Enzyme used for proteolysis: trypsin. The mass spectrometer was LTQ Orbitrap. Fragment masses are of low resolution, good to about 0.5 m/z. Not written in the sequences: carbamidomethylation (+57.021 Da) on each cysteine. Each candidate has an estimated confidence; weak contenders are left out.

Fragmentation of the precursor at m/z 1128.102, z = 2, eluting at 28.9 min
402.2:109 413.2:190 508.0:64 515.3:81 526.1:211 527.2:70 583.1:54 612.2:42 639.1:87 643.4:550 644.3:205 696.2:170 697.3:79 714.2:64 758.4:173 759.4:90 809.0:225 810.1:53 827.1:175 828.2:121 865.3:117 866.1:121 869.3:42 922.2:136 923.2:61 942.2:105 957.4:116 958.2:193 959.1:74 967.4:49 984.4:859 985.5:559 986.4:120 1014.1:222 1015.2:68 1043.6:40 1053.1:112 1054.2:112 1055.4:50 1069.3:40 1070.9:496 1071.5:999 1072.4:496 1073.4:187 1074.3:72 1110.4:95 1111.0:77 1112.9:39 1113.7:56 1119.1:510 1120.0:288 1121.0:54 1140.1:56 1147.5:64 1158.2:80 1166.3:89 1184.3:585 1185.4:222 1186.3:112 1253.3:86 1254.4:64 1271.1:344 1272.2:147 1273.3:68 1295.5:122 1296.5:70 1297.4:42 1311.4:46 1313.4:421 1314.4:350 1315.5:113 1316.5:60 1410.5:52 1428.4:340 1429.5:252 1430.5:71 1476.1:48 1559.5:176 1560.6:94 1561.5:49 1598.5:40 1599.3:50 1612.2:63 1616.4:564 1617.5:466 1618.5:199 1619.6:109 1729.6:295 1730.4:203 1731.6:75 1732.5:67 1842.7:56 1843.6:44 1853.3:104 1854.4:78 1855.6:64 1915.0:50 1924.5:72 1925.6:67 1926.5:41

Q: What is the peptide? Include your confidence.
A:
  DIIAILGMDELSPEDKLAVGR | confident, 99%

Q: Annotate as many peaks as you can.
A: 402.2 y4 | 413.2 b4 | 508.0 b5-H2O | 515.3 y5 | 526.1 b5 | 527.2 b5 13C | 639.1 b6 | 643.4 y6 | 644.3 y6 13C | 696.2 b7 | 697.3 b7 13C | 758.4 y7 | 759.4 y7 13C | 809.0 b8-H2O or y15^2 | 827.1 b8 | 865.3 y16^2 | 869.3 y8-H2O | 922.2 y17^2 | 942.2 b9 | 957.4 y18^2 | 967.4 y9-NH3 | 984.4 y9 | 985.5 y9 13C | 1014.1 y19^2 | 1070.9 y20^2 | 1071.5 y10 | 1072.4 y10 13C | 1119.1 precursor-H2O^2 | 1166.3 b11-H2O or y11-H2O | 1184.3 y11 or b11 | 1253.3 b12-H2O | 1254.4 b12-H2O 13C | 1295.5 y12-H2O | 1313.4 y12 | 1314.4 y12 13C | 1410.5 y13-H2O | 1428.4 y13 | 1429.5 y13 13C | 1559.5 y14 | 1560.6 y14 13C | 1598.5 y15-H2O | 1616.4 y15 | 1617.5 y15 13C | 1729.6 y16 | 1730.4 y16 13C | 1842.7 y17 | 1843.6 y17 13C

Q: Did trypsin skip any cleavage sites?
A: The sequence shows 1: after K16.